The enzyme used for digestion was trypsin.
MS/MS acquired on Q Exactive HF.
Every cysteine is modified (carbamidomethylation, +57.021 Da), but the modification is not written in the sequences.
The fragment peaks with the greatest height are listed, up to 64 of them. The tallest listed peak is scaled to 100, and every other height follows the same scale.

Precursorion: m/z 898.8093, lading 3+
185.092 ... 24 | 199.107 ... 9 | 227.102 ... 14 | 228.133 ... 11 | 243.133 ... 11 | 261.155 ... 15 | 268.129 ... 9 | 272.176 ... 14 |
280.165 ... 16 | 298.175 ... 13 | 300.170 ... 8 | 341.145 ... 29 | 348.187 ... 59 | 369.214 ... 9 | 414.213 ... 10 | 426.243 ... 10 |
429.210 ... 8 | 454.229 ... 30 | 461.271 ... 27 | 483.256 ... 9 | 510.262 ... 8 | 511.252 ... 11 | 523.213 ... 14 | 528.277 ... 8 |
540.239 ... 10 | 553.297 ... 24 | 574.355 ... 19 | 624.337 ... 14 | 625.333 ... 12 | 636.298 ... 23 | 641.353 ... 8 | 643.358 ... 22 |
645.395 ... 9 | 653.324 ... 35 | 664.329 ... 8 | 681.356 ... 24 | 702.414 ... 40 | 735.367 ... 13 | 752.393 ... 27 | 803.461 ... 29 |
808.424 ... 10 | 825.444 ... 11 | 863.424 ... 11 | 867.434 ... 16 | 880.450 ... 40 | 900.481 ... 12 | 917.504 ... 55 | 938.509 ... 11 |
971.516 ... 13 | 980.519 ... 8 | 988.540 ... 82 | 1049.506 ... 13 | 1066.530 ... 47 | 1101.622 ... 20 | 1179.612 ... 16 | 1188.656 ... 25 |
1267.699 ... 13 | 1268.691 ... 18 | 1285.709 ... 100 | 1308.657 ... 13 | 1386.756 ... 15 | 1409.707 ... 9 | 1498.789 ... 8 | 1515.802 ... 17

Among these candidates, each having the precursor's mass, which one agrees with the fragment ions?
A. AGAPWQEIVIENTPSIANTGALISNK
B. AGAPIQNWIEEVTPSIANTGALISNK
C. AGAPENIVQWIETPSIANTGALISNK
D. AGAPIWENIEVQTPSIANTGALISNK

C (AGAPENIVQWIETPSIANTGALISNK). The b and y ion matches total 16 for A, 16 for B, 23 for C and 16 for D.

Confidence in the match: 99%
Ions assigned:
- int. PS, 185.09
- int. TP, 199.11
- int. PE, 227.10
- int. NI, 228.13
- int. IE, 243.13
- y2, 261.16
- int. WI-CO, 272.18
- int. PSI-H2O, 280.17
- int. PSI, 298.18
- int. WI, 300.17
- int. PEN, 341.15
- y3, 348.19
- int. PSIA, 369.21
- int. VQW, 414.21
- int. WIE, 429.21
- int. PENI, 454.23
- y4, 461.27
- int. PSIAN, 483.26
- b6-NH3, 523.21
- b6, 540.24
- int. PENIV, 553.30
- y5, 574.36
- a7, 625.33
- b7-NH3, 636.30
- y13²⁺, 643.36
- y6, 645.40
- b7, 653.32
- int. PENIVQ, 681.36
- y7, 702.41
- b8-NH3, 735.37
- b8, 752.39
- y8, 803.46
- b9-NH3, 863.42
- b9, 880.45
- y9-NH3, 900.48
- y9, 917.50
- y10-NH3, 971.52
- y10, 988.54
- b10-NH3, 1049.51
- b10, 1066.53
- y11, 1101.62
- b11, 1179.61
- y12, 1188.66
- y13-H2O, 1267.70
- y13-NH3, 1268.69
- y13, 1285.71
- b12, 1308.66
- y14, 1386.76
- b13, 1409.71
- y15, 1515.80